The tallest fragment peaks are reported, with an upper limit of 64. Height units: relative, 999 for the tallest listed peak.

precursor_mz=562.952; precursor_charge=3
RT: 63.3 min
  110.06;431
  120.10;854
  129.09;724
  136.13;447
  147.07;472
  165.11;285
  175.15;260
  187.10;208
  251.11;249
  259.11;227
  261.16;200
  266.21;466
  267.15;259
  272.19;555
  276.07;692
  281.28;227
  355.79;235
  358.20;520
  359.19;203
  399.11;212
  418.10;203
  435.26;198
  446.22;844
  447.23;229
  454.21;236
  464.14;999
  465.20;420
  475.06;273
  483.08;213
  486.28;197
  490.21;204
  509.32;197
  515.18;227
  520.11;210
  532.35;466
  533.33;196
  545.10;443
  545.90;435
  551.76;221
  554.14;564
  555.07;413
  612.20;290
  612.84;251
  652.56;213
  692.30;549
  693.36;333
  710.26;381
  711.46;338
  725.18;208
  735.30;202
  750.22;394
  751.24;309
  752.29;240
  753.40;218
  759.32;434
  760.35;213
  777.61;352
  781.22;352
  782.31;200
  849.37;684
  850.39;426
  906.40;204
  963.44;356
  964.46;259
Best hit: HGAPTPYGFC[Carbamidomethyl]LKPNK (prob. 0.99)
PTMs: carbamidomethylation on C10; Formula: C77H115N21O20S; Theoretical neutral mass: 1685.8348 Da; Bonds covered: 11 of 14; Protein's organism: Mus musculus; Observed mass: 1685.834 Da
Fragment assignments: {"Imm-H": 110.06, "Imm-F": 120.10, "y1-18": 129.09, "Imm-Y": 136.13, "y1": 147.07, "y2": 261.16, "b3": 266.21, "b6^2+": 281.28, "y3": 358.20, "b5-18": 446.22, "b5-18 isotope": 447.23, "y7^2+": 454.21, "b5": 464.14, "b5 isotope": 465.20, "y4": 486.28, "b10^2+": 545.10, "y10^2+": 612.20, "y6": 759.32, "y6 isotope": 760.35, "b8": 781.22, "b8 isotope": 782.31, "y7": 906.40, "y8": 963.44, "y8 isotope": 964.46}

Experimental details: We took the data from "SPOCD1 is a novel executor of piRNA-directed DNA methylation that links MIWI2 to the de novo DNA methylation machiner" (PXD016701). The sample material stems from Mus musculus. Sample details: material: foetal testis; time: embryonic day 16.5; genotype: Spocd1 HA-tagged (Spocd1HA/+); treatment: benzonase; extract: anti-HA immunoprecipitation. The protein sample was treated with trypsin for digestion. Mass spectrometer Orbitrap Fusion Lumos, fragmentation HCD. Expect fragment mass errors of up to 0.5 m/z.